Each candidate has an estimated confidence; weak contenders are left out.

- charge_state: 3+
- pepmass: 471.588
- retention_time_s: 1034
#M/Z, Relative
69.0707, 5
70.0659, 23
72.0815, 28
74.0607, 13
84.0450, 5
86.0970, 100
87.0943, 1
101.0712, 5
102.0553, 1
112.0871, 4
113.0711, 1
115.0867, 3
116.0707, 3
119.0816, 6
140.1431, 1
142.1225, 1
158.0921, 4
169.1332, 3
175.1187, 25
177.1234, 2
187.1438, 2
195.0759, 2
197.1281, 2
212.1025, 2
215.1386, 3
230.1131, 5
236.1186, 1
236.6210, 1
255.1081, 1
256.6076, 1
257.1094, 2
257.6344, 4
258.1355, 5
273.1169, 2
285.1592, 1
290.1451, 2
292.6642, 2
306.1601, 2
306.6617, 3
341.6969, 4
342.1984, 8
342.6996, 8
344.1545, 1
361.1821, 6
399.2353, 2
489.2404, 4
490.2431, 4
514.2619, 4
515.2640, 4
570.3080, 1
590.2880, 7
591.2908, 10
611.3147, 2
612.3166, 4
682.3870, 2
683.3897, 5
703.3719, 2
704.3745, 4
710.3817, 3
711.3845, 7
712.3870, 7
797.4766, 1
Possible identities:
1. LERDPVITQADR (0.99)
Molecular formula: C59H101N19O21
Share of listed intensity explained: 71%
Backbone bonds with an ion: 9 of 11
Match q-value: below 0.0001
From protein: Soluble lytic murein transglycosylase SdpA (sdpA, A0A0H3C7P1)
Protein's organism: Caulobacter vibrioides
Measured neutral mass: 1411.742 Da
Residues the ladder does not order: L1-R3
Peak annotations:
m/z 86.0970: imm(L/I)
m/z 72.0815: imm(V)
m/z 175.1187: y1
m/z 70.0659: imm(P)
m/z 74.0607: imm(T)
m/z 590.2880: y5
m/z 361.1821: y3
m/z 84.0450: imm(E-H2O)
m/z 101.0712: imm(Q)
m/z 230.1131: internal-TQ
m/z 489.2404: y4
m/z 158.0921: y1-NH3
m/z 257.6344: b4++
m/z 112.0871: imm(R-NH3)
m/z 514.2619: b4
m/z 710.3817: b6
m/z 169.1332: internal-PV-CO
m/z 215.1386: a2
m/z 682.3870: a6
m/z 290.1451: y2
m/z 611.3147: b5
m/z 306.1601: b5++
m/z 273.1169: y2-NH3
m/z 703.3719: y6
m/z 197.1281: internal-PV
m/z 212.1025: internal-TQ-H2O
m/z 399.2353: b3
m/z 102.0553: imm(E)
m/z 344.1545: y3-NH3
m/z 236.1186: y4-H2O++

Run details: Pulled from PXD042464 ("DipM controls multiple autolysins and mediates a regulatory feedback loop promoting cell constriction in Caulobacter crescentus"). Source species: Caulobacter vibrioides. Experimental condition: strain: NA1000 derivative; material: cells; extract: anti-FLAG co-immunoprecipitation after formaldehyde crosslinking. Digest: trypsin. The peptide ions were fragmented by HCD; the mass spectrometer was Q Exactive Plus.